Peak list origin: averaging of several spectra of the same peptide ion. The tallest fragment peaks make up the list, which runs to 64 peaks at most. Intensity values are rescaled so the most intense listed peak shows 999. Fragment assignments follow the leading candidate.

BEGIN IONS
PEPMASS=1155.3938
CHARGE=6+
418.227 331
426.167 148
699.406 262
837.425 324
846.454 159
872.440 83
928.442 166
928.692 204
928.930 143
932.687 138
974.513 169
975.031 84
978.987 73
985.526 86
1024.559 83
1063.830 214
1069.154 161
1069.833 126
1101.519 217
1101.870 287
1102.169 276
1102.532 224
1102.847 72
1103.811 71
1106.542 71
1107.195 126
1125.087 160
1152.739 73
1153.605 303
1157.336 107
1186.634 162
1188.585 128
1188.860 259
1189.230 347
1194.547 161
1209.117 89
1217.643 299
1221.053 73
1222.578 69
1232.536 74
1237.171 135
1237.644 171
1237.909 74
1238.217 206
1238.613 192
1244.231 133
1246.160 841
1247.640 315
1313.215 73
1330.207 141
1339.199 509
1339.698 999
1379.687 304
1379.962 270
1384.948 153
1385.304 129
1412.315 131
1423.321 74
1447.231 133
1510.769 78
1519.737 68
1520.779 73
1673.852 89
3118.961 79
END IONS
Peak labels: 1339.698 y_27++ iso1 | 1246.160 y_26++ | 1339.199 y_27++ | 418.227 y_4 | 837.425 b_15++ | 1379.687 y_28-H2O++ | 1153.605 y_24++ | 1217.643 y_25++ | 699.406 y_7 | 1237.644 y_26-NH3++ | 974.513 y_20++ | 1186.634 y_12 | 1069.154 b_28+++ | 1125.087 y_23++ | 846.454 y_8 | 426.167 int(YFD) | 1330.207 y_27-H2O++ | 1237.171 y_26-H2O++ | 1188.585 b_22-NH3++ | 1209.117 y_25-NH3++ | 1673.852 b_15 | 985.526 b_9 | 975.031 y_20++ iso1 | 872.440 b_8 | 3118.961 y_57-NH3++ | 1510.769 y_30-H2O++ | 978.987 b_18++ | 1106.542 b_21-H2O++ | 1519.737 y_30++
Proposed sequence: DTSKNQVVLKVTNMDPADTATYYC(cam)ARDM(ox)IFNFYFDVWGQGTTVTVSSASTKGPSVFPLAPSSK 85%; or anything else 15%
PTMs: carbamidomethylation on C24 and oxidation on M28
Cleavages seen: 16 of 62
Residues whose order the peaks leave open: D1-V8, K10-D15, P16-D18, T19-M28, I29-Y33, F34-V36, T41-V43, T44-K51, G52-V55, P57-A59, P60-K63

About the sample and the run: MS/MS fragmentation: HCD.